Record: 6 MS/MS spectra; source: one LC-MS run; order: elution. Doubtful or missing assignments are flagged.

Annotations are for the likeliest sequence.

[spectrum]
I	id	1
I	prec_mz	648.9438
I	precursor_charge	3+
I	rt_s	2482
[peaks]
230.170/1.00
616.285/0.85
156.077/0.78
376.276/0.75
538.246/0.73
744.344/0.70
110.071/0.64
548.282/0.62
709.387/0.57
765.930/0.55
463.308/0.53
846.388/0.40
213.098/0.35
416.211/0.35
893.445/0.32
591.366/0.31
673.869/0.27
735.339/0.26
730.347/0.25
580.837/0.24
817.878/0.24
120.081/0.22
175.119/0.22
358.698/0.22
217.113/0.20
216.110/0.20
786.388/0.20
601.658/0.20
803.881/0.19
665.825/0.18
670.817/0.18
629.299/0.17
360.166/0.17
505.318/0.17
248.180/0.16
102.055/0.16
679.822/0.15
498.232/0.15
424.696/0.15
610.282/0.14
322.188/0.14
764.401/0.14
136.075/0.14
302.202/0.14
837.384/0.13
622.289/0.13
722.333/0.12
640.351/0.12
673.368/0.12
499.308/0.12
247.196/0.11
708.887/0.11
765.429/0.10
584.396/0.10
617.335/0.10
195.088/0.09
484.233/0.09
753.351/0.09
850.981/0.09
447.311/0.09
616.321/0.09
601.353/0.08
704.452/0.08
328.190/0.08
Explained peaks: 156.077 (y1 +H) | 213.098 (y2 +G) | 360.166 (y3 +F) | 358.698 (b5^2) | 416.211 (b6^2 +D) | 538.246 (b8^2 +ED) | 195.088 (y2-18) | 629.299 (b10-98^2) | 679.822 (b11-98^2) | 744.344 (b12-98^2) | 817.878 (b13-98^2) | 846.388 (b14-98^2) | 616.285 (p-98^3) | 102.055 (Imm-E) | 110.071 (Imm-H) | 120.081 (Imm-F) | 230.170 (tag ion)
Putative peptide: [TMT6plex]-ASRGDDEDIS[Phospho]TEFGH (likely) / [TMT6plex]-ASRGDDEDIST[Phospho]EFGH (long shot)
Species: Mus musculus

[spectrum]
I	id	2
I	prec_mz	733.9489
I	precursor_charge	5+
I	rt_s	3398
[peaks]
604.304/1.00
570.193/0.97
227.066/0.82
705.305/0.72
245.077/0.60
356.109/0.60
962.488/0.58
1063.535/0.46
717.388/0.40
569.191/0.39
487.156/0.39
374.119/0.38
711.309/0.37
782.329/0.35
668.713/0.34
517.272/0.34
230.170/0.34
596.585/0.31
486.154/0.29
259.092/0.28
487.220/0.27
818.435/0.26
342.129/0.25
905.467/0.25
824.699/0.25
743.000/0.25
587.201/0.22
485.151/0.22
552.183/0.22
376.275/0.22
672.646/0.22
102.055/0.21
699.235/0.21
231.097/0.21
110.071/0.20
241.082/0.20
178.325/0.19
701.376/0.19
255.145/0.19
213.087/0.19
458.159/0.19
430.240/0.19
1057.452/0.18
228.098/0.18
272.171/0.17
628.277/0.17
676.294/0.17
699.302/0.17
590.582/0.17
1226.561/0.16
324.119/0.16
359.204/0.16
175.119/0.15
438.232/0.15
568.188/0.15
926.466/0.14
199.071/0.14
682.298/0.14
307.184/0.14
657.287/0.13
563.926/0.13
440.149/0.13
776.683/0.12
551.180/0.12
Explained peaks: 175.119 (y1 +R) | 272.171 (y2 +P) | 359.204 (y3 +S) | 430.240 (y4 +A) | 517.272 (y5 +S) | 604.304 (y6 +S) | 717.388 (y7 +L) | 818.435 (y8 +T) | 905.467 (y9 +S) | 962.488 (y10 +G) | 1063.535 (y11 +T) | 487.220 (b6^2) | 782.329 (b12^2) | 596.585 (b14^3 +HS) | 682.298 (b17^3 +LSG) | 711.309 (b18^3 +S) | 255.145 (y2-17) | 307.184 (b4-98^2) | 438.232 (b6-98^2) | 1057.452 (b18-18^2) | 102.055 (Imm-E) | 110.071 (Imm-H) | 230.170 (tag ion)
Putative peptide: [TMT6plex]-ARS[Phospho]SFDSSTAEN[Deamidated]HSLSGSLTGSLTGSTLSSASPR (toss-up) / [TMT6plex]-ARSS[Phospho]FDSSTAENHSLSGSLTGSLTGSTLSSASPR isolated at M+1 (long shot) / [TMT6plex]-ARS[Phospho]SFDSSTAENHSLSGSLTGSLTGSTLSSASPR isolated at M+1 (long shot)
Species: Mus musculus

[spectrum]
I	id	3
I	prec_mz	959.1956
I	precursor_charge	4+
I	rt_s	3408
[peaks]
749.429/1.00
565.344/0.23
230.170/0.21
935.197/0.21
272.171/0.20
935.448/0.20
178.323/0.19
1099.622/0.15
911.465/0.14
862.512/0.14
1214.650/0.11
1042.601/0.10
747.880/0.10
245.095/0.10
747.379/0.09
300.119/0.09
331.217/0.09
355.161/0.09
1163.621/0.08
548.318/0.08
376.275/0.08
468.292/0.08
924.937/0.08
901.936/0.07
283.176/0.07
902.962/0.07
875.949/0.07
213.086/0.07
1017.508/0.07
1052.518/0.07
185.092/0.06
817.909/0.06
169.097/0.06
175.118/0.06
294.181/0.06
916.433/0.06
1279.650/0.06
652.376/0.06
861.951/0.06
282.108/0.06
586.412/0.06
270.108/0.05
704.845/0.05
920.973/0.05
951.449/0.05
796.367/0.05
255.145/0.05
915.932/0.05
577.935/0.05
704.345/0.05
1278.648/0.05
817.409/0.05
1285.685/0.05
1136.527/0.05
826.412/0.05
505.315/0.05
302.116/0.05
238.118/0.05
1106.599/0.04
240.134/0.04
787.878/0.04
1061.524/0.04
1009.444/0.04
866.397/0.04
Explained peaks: 175.118 (y1 +R) | 272.171 (y2 +P) | 468.292 (y4 +PV) | 565.344 (y5 +P) | 283.176 (y5^2) | 652.376 (y6 +S) | 749.429 (y7 +P) | 862.512 (y8 +L) | 1106.599 (y10 +PM[Oxidation]) | 1163.621 (y11 +G) | 1278.648 (y12 +D) | 331.217 (b1 +[TMT6plex]-T) | 704.345 (b10^2) | 255.145 (y2-17) | 548.318 (y5-17) | 1042.601 (y10-64) | 1099.622 (y11-64) | 1214.650 (y12-64) | 1285.685 (y13-64) | 796.367 (b12-18^2) | 924.937 (b15-18^2) | 169.097 (int(AP)) | 185.092 (int(PS)) | 213.086 (int(PD)) | 240.134 (int(PAA)) | 245.095 (int(PM[Oxidation])) | 270.108 (int(DGP)) | 294.181 (int(PPV)) | 302.116 (int(GPM[Oxidation])) | 355.161 (int(PAAD)) | 230.170 (tag ion) | 704.845 (b10^2 13C) | 1279.650 (y12 13C)
Putative peptide: [TMT6plex]-TSLSSLRS[Phospho]EHSN[Deamidated]GTVAPDS[Phospho]PAADGPM[Oxidation]LPSPPVPR (long shot) / [TMT6plex]-TS[Phospho]LSSLRSEHSNGTVAPDS[Phospho]PAADGPM[Oxidation]LPSPPVPR isolated at M+1 (long shot) / [TMT6plex]-TSLS[Phospho]SLRSEHSNGTVAPDS[Phospho]PAADGPM[Oxidation]LPSPPVPR isolated at M+1 (long shot) / [TMT6plex]-TSLSSLRS[Phospho]EHSNGTVAPDS[Phospho]PAADGPM[Oxidation]LPSPPVPR isolated at M+1 (long shot)

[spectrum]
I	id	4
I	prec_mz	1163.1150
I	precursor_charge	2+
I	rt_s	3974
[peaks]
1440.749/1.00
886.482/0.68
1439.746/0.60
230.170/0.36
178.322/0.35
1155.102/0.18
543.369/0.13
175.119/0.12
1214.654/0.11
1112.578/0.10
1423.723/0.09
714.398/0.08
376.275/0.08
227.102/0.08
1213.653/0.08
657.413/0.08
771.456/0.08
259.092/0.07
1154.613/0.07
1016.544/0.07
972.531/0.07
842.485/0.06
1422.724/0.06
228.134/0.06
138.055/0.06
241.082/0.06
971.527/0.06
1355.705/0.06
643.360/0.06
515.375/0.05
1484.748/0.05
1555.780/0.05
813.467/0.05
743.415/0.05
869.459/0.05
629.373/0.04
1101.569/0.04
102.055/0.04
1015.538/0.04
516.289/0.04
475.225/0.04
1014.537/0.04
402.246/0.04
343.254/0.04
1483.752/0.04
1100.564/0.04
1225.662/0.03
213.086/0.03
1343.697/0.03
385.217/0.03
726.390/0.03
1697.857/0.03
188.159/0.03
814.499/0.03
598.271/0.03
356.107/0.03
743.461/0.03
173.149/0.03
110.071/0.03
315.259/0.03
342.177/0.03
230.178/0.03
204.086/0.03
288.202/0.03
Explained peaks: 175.119 (y1 +R) | 288.202 (y2 +I) | 402.246 (y3 +N) | 516.289 (y4 +N) | 629.373 (y5 +L) | 743.415 (y6 +N) | 842.485 (y7 +V) | 971.527 (y8 +E) | 1100.564 (y9 +E) | 1213.653 (y10 +L) | 1439.746 (y12 +PE) | 343.254 (b1 +[TMT6plex]-I) | 543.369 (b2 +K[Lactyl]) | 657.413 (b3 +N) | 771.456 (b4 +N) | 886.482 (b5 +D) | 1112.578 (b7 +PE) | 1225.662 (b8 +L) | 1483.752 (b10 +EE) | 385.217 (y3-17) | 726.390 (y6-17) | 1422.724 (y12-17) | 869.459 (b5-17) | 315.259 (a1) | 515.375 (a2) | 743.461 (a4) | 213.086 (int(DP)) | 227.102 (int(PE)) | 228.134 (int(NL)) | 241.082 (int(EE-18)) | 259.092 (int(EE)) | 342.177 (int(NLN)) | 598.271 (int(PELEE)) | 102.055 (Imm-E) | 230.170 (tag ion) | 972.531 (y8 13C) | 1101.569 (y9 13C) | 1214.654 (y10 13C) | 1423.723 (y12-17 13C) | 1440.749 (y12 13C) | 1484.748 (b10 13C)
Putative peptide: [TMT6plex]-IK[Lactyl]NNDPELEEVNLNNIR (likely)

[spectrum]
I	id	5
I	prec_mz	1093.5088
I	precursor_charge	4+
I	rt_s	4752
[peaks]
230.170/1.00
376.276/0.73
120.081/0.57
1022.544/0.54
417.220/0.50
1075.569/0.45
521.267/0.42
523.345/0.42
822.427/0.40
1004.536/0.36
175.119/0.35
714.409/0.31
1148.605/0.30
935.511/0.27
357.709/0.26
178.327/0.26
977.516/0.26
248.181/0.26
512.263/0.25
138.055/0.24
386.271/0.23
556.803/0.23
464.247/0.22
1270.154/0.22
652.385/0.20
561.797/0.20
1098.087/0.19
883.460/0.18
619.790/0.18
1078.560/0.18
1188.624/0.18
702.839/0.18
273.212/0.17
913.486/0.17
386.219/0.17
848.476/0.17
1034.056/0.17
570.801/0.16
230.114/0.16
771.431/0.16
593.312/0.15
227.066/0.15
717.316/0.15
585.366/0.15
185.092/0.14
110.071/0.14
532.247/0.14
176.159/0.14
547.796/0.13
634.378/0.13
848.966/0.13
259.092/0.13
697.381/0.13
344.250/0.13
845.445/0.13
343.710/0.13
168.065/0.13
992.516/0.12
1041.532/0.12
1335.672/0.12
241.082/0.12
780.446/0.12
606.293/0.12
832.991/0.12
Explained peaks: 175.119 (y1 +R) | 417.220 (y3 +QN) | 532.247 (y4 +D) | 845.445 (y7 +TVI) | 992.516 (y8 +F) | 848.966 (y12^2) | 913.486 (y13^2 +E) | 977.516 (y14^2 +Q) | 1034.056 (y15^2 +I) | 1098.087 (y16^2 +Q) | 1148.605 (y17^2 +T) | 1270.154 (y19^2 +DQ) | 386.271 (b1 +[TMT6plex]-R) | 585.366 (b4 +AGA) | 714.409 (b5 +E) | 357.709 (b5^2) | 771.431 (b6 +G) | 386.219 (b6^2) | 619.790 (b10^2) | 697.381 (b5-17) | 464.247 (b8-98^2) | 1041.532 (b9-98) | 521.267 (b9-98^2) | 570.801 (b10-98^2) | 634.378 (int(EFK[TMT6plex])) | 120.081 (Imm-F) | 230.170 (tag ion)
Putative peptide: [TMT6plex]-RAGAEGSS[Phospho]NVFS[Phospho]MFDQTQIQEFK[TMT6plex]EAFTVIDQNR isolated at M+2 (toss-up) / [TMT6plex]-RAGAEGS[Phospho]SNVFS[Phospho]MFDQTQIQEFK[TMT6plex]EAFTVIDQNR isolated at M+2 (long shot) / [TMT6plex]-RAGAEGSS[Phospho]NVFSMFDQT[Phospho]QIQEFK[TMT6plex]EAFTVIDQNR isolated at M+2 (long shot) / [TMT6plex]-RAGAEGSS[Phospho]NVFS[Phospho]MFDQ[Deamidated]TQIQEFK[TMT6plex]EAFTVIDQNR isolated at M+1 (long shot)
Species: Mus musculus

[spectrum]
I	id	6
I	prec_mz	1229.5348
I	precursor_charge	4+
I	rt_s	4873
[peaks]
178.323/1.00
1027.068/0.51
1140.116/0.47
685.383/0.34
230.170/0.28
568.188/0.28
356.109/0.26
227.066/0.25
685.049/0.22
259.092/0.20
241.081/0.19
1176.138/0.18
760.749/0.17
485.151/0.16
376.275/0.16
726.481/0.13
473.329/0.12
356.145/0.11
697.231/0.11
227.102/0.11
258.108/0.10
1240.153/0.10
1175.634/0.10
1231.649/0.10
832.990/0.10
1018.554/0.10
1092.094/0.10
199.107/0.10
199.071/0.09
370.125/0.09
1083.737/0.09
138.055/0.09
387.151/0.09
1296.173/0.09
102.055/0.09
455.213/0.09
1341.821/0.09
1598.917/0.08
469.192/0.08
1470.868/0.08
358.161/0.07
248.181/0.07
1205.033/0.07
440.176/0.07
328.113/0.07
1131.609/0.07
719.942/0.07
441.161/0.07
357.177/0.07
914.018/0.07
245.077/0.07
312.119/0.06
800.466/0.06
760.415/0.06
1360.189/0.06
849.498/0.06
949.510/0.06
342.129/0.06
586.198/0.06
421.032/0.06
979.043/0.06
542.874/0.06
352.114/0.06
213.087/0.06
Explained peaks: 376.275 (y1 +K[TMT6plex]) | 473.329 (y2 +P) | 726.481 (y4 +PR) | 1083.737 (y5 +K[TMT6plex]) | 1341.821 (y7 +EE) | 1470.868 (y8 +E) | 1598.917 (y9 +Q) | 849.498 (y10^2 +V) | 914.018 (y11^2 +E) | 102.055 (Imm-E) | 230.170 (tag ion)
Putative peptide: [TMT6plex]-S[Phospho]DEETEQVEEQY[Phospho]EEEEEAQEEEEVQEEEK[TMT6plex]PRPK[TMT6plex] isolated at M+1 (toss-up) / [TMT6plex]-S[Phospho]DEET[Phospho]EQVEEQYEEEEEAQEEEEVQEEEK[TMT6plex]PRPK[TMT6plex] isolated at M+1 (long shot) / [TMT6plex]-SDEET[Phospho]EQVEEQY[Phospho]EEEEEAQEEEEVQEEEK[TMT6plex]PRPK[TMT6plex] isolated at M+1 (long shot)

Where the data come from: Taxonomy: Mus musculus. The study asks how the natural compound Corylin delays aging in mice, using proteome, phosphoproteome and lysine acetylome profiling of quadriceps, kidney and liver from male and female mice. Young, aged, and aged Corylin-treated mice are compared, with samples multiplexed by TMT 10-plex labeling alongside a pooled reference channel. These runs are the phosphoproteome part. Tissue proteins extracted, trypsin digested, TMT 10-plex labeled and pooled; acetyl-lysine immunoaffinity enrichment, then TiO2 phosphopeptide enrichment of flow-through; 2D nanoLC-MS/MS on Dionex UltiMate 3000 with Orbitrap Fusion Lumos, MS2 quantification. Conditions of this sample: strain: C57BL/6J; material: quadriceps muscle; extract: TiO2 phosphopeptide enrichment (acetyl-lysine flow-through); sex: female; mixed groups: young, aged, aged + Corylin, pooled reference. The enzyme used for digestion was trypsin. Source instrument: Orbitrap Fusion Lumos.